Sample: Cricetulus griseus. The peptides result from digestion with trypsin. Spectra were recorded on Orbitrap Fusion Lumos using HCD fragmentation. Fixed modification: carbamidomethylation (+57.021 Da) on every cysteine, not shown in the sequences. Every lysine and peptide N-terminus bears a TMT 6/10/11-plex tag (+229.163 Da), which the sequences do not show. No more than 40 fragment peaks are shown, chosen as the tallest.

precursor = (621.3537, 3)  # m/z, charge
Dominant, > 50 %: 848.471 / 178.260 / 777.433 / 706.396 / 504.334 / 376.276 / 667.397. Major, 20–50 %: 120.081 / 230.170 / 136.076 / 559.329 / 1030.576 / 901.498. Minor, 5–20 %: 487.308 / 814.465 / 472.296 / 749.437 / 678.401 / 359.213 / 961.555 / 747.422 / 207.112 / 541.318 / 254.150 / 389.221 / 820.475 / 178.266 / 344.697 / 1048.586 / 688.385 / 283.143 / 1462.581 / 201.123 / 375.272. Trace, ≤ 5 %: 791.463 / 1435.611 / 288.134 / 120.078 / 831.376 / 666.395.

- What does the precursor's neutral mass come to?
  First m/z − 1.00728, then × 3: 1861.039 Da.

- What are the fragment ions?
  120.081 is immonium F; 136.076 is immonium Y; 201.123 is int LS; 230.170 is whole tag; 359.213 is b1; 376.276 is y1; 472.296 is b2; 487.308 is y2-NH3; 504.334 is y2; 541.318 is b3-H2O; 559.329 is b3; 667.397 is y3; 678.401 is a4; 688.385 is b4-H2O; 706.396 is b4; 749.437 is a5; 777.433 is b5; 814.465 is y4; 820.475 is a6; 848.471 is b6; 901.498 is y5; 961.555 is b7; 1030.576 is b8-H2O; 1048.586 is b8

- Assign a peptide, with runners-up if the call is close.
  ELSFAALSFYQK
Confidence in the match: 99%

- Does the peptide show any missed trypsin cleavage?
  Missed cleavages: none.

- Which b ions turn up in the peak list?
  b1, b2, b3, b4, b5, b6, b7 and b8.